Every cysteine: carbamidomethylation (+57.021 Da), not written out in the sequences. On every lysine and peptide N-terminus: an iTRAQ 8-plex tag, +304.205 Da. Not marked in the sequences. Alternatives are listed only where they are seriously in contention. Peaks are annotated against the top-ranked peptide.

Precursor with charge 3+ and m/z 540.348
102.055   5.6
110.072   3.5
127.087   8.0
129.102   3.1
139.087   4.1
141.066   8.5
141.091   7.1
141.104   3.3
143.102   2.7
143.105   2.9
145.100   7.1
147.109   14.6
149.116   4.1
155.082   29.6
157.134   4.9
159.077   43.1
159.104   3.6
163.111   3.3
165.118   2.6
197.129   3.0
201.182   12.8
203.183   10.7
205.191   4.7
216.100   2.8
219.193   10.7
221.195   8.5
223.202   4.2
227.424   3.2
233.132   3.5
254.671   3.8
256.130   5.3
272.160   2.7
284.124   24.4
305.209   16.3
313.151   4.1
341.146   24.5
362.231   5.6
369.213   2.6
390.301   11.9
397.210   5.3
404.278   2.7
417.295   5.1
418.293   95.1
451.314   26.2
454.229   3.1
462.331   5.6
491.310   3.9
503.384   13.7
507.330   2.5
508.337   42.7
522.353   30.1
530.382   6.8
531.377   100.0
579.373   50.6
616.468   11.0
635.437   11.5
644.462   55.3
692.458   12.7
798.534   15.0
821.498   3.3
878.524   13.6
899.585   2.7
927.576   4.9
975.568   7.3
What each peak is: 102.055 (immonium E), 305.209 (whole tag), 390.301 (a1), 418.293 (b1), 451.314 (y1), 503.384 (a2), 531.377 (b2), 616.468 (a3), 644.462 (b3), 798.534 (b5), 821.498 (y4), 975.568 (y6)
Top candidate: LIIGPLQEK
Estimated confidence: highly likely
Mods: only the fixed ones; Share of listed intensity explained: 42%; Backbone bonds with an ion: 5 of 8; From protein: Centromere protein C (CENPC, A0A8C2PMG3); Position in protein: 1037-1045; Organism: Capra hircus

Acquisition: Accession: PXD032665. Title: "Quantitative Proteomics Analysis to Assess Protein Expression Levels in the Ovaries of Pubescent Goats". Origin (species): Capra hircus. The study compares ovarian protein abundance between prepubertal and pubertal goats of an indigenous breed to find proteins linked to puberty onset. Left ovaries from three prepubertal and three pubertal goats were labelled with iTRAQ, pooled and analysed together by LC-MS/MS. Cleavage enzyme: trypsin. Spectra from Q Exactive HF.